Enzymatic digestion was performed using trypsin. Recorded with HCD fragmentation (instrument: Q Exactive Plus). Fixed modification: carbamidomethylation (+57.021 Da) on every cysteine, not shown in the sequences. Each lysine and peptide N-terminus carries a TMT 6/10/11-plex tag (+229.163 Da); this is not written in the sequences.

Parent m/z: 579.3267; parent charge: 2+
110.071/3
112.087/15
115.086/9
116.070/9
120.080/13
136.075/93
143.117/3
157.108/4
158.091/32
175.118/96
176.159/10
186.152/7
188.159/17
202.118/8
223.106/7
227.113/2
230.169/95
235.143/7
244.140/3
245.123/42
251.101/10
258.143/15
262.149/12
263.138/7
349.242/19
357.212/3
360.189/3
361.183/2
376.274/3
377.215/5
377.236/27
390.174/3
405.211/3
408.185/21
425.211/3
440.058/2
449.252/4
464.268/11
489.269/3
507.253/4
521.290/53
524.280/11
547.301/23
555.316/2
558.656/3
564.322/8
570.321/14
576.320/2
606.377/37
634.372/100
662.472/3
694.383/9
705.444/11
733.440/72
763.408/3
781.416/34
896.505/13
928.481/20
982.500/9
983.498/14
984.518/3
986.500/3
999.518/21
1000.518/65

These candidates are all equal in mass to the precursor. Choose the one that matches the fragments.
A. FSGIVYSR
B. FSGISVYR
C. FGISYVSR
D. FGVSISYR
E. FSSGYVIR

A; FSGIVYSR. How many b and y ions does each candidate match? 12 for A, 8 for B, 7 for C, 5 for D and 5 for E.

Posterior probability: 99%
Explained peaks: {"175.118": "y1", "262.149": "y2", "425.211": "y3", "524.280": "y4", "694.383": "y6", "781.416": "y7", "377.236": "b1", "464.268": "b2", "521.290": "b3", "634.372": "b4", "733.440": "b5", "896.505": "b6", "157.108": "y1-18", "158.091": "y1-17", "244.140": "y2-18", "245.123": "y2-17", "408.185": "y3-17", "507.253": "y4-17", "763.408": "y7-18", "349.242": "a1", "606.377": "a4", "705.444": "a5", "570.321": "precursor-18(2+)", "223.106": "internal-YS-28", "235.143": "internal-VY-28", "251.101": "internal-YS", "258.143": "internal-SGI", "263.138": "internal-VY", "357.212": "internal-SGIV", "112.087": "immonium R-17", "120.080": "immonium F", "136.075": "immonium Y", "230.169": "whole tag"}